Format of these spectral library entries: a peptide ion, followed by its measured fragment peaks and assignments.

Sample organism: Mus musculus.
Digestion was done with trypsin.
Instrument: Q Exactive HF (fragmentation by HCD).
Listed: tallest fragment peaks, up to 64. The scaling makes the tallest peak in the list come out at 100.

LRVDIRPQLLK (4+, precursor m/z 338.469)
1. (112.087,14) [imm(R-NH3)]
2. (115.087,18)
3. (120.081,6)
4. (129.102,62) [y1-H2O]
5. (130.086,66) [y1-NH3]
6. (147.113,78) [y1]
7. (167.071,7)
8. (185.104,11)
9. (197.128,9)
10. (201.124,7)
11. (211.144,9)
12. (215.102,6) [internal VD]
13. (217.127,19)
14. (217.150,28)
15. (217.173,5)
16. (218.144,8)
17. (225.123,6)
18. (226.119,7) [internal PQ]
19. (242.647,9) [b4^2]
20. (253.166,100) [b2-NH3]
21. (254.165,15)
22. (260.196,34) [y2]
23. (270.192,51) [b2]
24. (291.188,6) [y5-NH3^2]
25. (299.219,10)
26. (299.700,6) [y5^2]
27. (301.331,12)
28. (341.266,5) [a3]
29. (363.242,5)
30. (369.261,5) [b3]
31. (371.203,63) [internal RVD]
32. (377.239,39) [b6^2]
33. (385.221,5) [internal DIR]
34. (407.588,7)
35. (413.262,15) [y10^3]
36. (419.257,7)
37. (425.776,31) [y7-NH3^2]
38. (433.252,17)
39. (434.289,67) [y7^2]
40. (467.295,11)
41. (467.787,6)
42. (475.797,48)
43. (481.284,9) [b8-NH3^2]
44. (483.295,9) [y8-NH3^2]
45. (484.288,60) [b4]
46. (489.795,47) [b8^2]
47. (491.805,19) [y8^2]
48. (495.305,20) [internal IRPQ]
49. (523.826,16)
50. (532.340,28)
51. (537.824,6) [b9-NH3^2]
52. (546.336,16) [b9^2]
53. (555.345,8)
54. (563.357,12)
55. (580.390,11)
56. (591.361,5)
57. (597.364,5)
58. (598.391,7) [y5]
59. (608.387,17)
60. (610.331,7)
61. (693.473,8)
62. (704.443,5)
63. (721.470,12)
64. (723.412,6)
How sure: 0.99

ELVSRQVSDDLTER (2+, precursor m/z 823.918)
1. (102.055,7) [a1]
2. (110.071,10)
3. (112.087,5) [imm(R-NH3)]
4. (129.102,8)
5. (147.113,16)
6. (169.097,6)
7. (175.119,51) [y1]
8. (197.128,7)
9. (201.124,6) [internal DL-CO]
10. (215.139,15) [a2]
11. (226.118,10)
12. (226.156,6)
13. (229.119,8) [internal DL]
14. (231.097,6) [internal TE]
15. (243.134,24) [b2]
16. (244.166,18)
17. (287.134,5) [y2-NH3]
18. (301.319,36)
19. (330.165,7) [internal DLT]
20. (342.203,8) [b3]
21. (345.215,6)
22. (355.161,27)
23. (388.180,10) [y3-NH3]
24. (405.207,7) [y3]
25. (467.331,5)
26. (518.294,87) [y4]
27. (551.278,8)
28. (585.334,10) [b5]
29. (624.768,8)
30. (633.321,62) [y5]
31. (694.288,6)
32. (695.322,70)
33. (702.268,9)
34. (732.813,7)
35. (759.398,40) [y13^2]
36. (760.387,13)
37. (779.397,14)
38. (780.382,9)
39. (789.067,5)
40. (791.873,9)
41. (792.395,10)
42. (796.363,30)
43. (801.370,5)
44. (801.907,14)
45. (802.399,14)
46. (806.380,14)
47. (807.340,11)
48. (814.916,100) [prec-H2O^2]
49. (835.379,15) [y7]
50. (934.449,7) [y8]
51. (1014.523,54) [b9]
52. (1051.598,5)
53. (1062.506,13) [y9]
54. (1063.495,6)
55. (1065.420,7)
56. (1129.550,70) [b10]
57. (1242.632,10) [b11]
58. (1248.547,7)
59. (1288.616,13) [y11-NH3]
60. (1303.569,11)
61. (1343.669,10) [b12]
62. (1404.612,9)
63. (1472.723,18) [b13]
64. (1474.689,6)
How sure: 0.99